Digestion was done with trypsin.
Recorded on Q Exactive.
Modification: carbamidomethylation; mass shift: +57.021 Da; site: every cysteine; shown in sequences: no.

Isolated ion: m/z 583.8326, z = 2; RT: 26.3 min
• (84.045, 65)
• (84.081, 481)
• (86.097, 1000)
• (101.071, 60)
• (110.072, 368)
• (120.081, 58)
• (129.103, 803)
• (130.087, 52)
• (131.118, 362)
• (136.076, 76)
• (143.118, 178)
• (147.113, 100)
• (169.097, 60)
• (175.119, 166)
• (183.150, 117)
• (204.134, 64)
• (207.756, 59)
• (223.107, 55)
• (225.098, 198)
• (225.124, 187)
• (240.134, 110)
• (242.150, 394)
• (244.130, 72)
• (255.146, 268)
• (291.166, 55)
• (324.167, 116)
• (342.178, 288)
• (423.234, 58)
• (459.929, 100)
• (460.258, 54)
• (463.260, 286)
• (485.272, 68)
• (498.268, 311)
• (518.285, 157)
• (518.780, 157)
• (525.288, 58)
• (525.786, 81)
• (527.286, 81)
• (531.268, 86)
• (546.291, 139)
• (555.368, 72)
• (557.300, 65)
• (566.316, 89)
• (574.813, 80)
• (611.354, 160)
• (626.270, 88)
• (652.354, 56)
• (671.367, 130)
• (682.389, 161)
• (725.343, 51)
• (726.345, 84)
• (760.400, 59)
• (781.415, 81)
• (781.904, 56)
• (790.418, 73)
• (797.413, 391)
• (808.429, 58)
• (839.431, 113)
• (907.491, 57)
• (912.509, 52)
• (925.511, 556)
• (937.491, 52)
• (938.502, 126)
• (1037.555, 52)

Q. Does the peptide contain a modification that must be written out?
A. No modification to report.

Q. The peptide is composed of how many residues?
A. It contains 11 residues.

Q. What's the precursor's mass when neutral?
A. Using (m/z − 1.00728) × 2, the mass is 1165.651 Da.

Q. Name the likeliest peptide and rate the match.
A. LQKDALGVSHV, 0.99

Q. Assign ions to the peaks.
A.
- Q-NH3 immonium, 84.045
- K-NH3 immonium, 84.081
- L/I immonium, 86.097
- Q immonium, 101.071
- H immonium, 110.072
- int. SH, 225.098
- b2-NH3, 225.124
- b2, 242.150
- int. KD, 244.130
- y2, 255.146
- y3-H2O, 324.167
- y3, 342.178
- y4-H2O, 423.234
- y9^2+, 463.260
- b4, 485.272
- y5, 498.268
- y10-H2O^2+, 518.285
- y10-NH3^2+, 518.780
- b10^2+, 525.288
- y10^2+, 527.286
- y6, 611.354
- y7, 682.389
- y8, 797.413
- b9, 912.509
- y9, 925.511

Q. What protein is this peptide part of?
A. Ribonuclease PH (rph, A0ABD6QA05, Burkholderia ubonensis), residues 236 to 246.